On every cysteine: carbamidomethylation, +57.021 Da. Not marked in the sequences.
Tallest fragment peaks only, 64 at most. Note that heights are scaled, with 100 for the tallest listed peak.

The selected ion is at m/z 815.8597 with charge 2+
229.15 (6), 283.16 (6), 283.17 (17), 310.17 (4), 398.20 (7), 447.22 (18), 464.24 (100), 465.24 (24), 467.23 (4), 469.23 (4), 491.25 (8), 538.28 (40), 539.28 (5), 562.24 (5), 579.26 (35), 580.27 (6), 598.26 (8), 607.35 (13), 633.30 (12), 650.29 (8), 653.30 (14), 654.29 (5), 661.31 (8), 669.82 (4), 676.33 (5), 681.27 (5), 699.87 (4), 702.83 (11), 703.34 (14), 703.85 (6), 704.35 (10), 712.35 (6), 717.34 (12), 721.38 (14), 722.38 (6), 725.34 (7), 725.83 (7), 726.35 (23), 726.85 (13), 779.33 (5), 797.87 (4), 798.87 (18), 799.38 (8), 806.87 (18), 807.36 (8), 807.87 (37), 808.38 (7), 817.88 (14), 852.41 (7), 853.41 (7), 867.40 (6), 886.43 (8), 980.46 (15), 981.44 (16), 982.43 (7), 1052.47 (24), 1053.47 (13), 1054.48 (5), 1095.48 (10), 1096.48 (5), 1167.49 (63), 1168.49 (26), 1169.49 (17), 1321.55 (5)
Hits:
  HIENLNMEADPGQY | 99%
Backbone bonds with an ion: 8 of 13; Order not fixed by the main ion series: H1-L5, P11-G12
Ion assignments: 310.17: y2+, 464.24: y4+, 579.26: y5+, 650.29: y6+, 779.33: y7+, 607.35: b5+, 721.38: b6+, 852.41: b7+, 981.44: b8+, 491.25: b8++, 1052.47: b9+, 1167.49: b10+, 1321.55: b12+, 661.31: b12++, 725.34: b13++, 447.22: y4-NH3+, 562.24: y5-NH3+, 633.30: y6-NH3+, 703.34: b6-H2O+, 806.87: precursor-H2O++, 465.24: y4+ iso1, 580.27: y5+ iso1, 722.38: b6+ iso1, 982.43: b8+ iso1, 1053.47: b9+ iso1, 1168.49: b10+ iso1

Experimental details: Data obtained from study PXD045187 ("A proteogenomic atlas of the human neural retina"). Organism of origin: Homo sapiens. Sample details: material: neural retina; clinical group: healthy (no visual impairment). The protein sample was treated with chymotrypsin for digestion. Tandem mass spectra were obtained on timsTOF Pro 2. Fragment tolerance: 0.5 m/z.